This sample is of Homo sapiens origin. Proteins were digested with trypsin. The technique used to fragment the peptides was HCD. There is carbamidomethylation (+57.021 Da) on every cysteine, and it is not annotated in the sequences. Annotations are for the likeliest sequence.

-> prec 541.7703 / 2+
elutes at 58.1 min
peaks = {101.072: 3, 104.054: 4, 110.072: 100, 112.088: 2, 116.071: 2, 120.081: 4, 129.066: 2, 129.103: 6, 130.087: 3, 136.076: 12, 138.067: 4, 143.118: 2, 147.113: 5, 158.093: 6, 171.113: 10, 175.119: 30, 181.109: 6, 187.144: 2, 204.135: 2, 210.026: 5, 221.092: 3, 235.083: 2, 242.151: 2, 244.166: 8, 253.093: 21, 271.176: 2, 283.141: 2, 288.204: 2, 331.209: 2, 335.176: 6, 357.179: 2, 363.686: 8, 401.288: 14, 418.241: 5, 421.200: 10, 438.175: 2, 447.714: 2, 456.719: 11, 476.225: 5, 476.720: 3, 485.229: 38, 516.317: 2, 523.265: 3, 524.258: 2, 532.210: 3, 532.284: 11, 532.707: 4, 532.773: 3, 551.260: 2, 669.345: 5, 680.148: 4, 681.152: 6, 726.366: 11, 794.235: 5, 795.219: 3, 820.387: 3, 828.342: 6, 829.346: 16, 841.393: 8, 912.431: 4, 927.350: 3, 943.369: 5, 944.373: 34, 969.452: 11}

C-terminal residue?
Arginine, written R.

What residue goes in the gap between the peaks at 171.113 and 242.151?
The match is alanine (A): gap 71.038, residue mass 71.037.

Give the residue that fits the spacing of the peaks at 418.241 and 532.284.
The gap amounts to 114.043; the matching residue is asparagine (N) at residue mass 114.043.

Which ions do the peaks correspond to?
y(1)+ +R (175.119), y(3)+ +GV (331.209), y(4)+ +S (418.241), y(5)+ +N (532.284), y(6)+ +H (669.345), y(6)++ (335.176), y(7)+ +G (726.366), y(7)++ (363.686), y(8)+ +D (841.393), y(8)++ (421.200), y(9)+ +A (912.431), y(9)++ (456.719), y(10)+ +G (969.452), y(10)++ (485.229), b(2)+ +IG (171.113), b(3)+ +A (242.151), b(4)+ +D (357.179), b(6)+ +GH (551.260), y(1)-NH3+ (158.093), y(9)-H2O++ (447.714), y(10)-H2O++ (476.225), y(10)-NH3++ (476.720), a(2)+ (143.118), a(6)+ (523.265), int GA-CO (101.072), int GA (129.066), immonium H (110.072), immonium R-NH3 (112.088)

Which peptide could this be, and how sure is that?
IGADGHNSGVR
P(correct): 0.99

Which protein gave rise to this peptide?
Ubiquinone biosynthesis monooxygenase COQ6, mitochondrial (COQ6, Q9Y2Z9), residues 205 to 215.